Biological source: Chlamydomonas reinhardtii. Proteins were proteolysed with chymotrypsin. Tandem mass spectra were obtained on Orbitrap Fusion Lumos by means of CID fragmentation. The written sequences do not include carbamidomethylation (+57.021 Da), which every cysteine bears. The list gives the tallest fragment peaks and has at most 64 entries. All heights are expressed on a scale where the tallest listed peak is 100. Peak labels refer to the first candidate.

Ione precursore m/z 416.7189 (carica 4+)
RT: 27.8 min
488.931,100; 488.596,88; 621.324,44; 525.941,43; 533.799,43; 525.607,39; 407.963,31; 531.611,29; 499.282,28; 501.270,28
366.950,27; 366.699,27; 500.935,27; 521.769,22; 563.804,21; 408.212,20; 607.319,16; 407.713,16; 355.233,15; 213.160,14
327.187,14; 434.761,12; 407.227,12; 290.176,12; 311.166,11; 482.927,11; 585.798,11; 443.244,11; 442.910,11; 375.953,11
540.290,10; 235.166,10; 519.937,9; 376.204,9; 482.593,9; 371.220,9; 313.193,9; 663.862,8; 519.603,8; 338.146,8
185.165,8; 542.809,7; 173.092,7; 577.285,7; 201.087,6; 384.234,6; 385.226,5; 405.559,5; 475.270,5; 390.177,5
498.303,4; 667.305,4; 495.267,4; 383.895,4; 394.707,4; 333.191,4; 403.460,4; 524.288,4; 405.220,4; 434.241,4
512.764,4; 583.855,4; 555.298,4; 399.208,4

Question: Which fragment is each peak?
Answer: 385.226: y5²⁺ | 434.761: y6²⁺ | 290.176: y6³⁺ | 499.282: y7²⁺ | 333.191: y7³⁺ | 563.804: y8²⁺ | 376.204: y8³⁺ | 607.319: y9²⁺ | 405.220: y9³⁺ | 663.862: y10²⁺ | 442.910: y10³⁺ | 488.596: y11³⁺ | 366.699: y11⁴⁺ | 531.611: y12³⁺ | 201.087: b2 | 338.146: b3 | 667.305: b6 | 173.092: a2 | 366.950: y11⁴⁺ M+1 | 443.244: y10³⁺ M+1 | 488.931: y11³⁺ M+1

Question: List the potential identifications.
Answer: {"AEHLSEEVKRRFY": "99%"}